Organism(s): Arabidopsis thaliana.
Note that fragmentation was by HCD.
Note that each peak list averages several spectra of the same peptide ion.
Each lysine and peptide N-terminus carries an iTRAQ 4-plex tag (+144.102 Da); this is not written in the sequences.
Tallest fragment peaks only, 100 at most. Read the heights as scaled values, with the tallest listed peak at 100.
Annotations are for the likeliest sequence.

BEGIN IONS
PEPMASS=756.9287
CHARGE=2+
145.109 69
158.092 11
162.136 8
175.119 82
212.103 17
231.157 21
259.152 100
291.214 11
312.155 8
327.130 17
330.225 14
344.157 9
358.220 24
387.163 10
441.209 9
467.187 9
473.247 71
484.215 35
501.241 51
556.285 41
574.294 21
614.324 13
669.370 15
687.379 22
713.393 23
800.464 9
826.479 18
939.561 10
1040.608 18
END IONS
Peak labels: y1 = 175.119, y4 = 501.241, y5 = 614.324, y6 = 713.393, y7 = 826.479, y8 = 939.561, y9 = 1040.608, b1 = 259.152, b2 = 358.220, b3 = 473.247, b4 = 574.294, b5 = 687.379, b6 = 800.464, y1-17 = 158.092, y3-17 = 387.163, y4-17 = 484.215, b4-18 = 556.285, b5-18 = 669.370, a1 = 231.157, a2 = 330.225, PN internal = 212.103, PND internal = 327.130, intact tag = 145.109
ID: NVDTLIVIPNDR
Match confidence: 0.99
Modified residues: only the fixed ones
Monoisotopic mass: 1511.8429 Da
Intensity explained: 93%
From protein: Cell division protein FtsZ homolog 1, chloroplastic (FTSZ1, Q42545)
Location: 219-230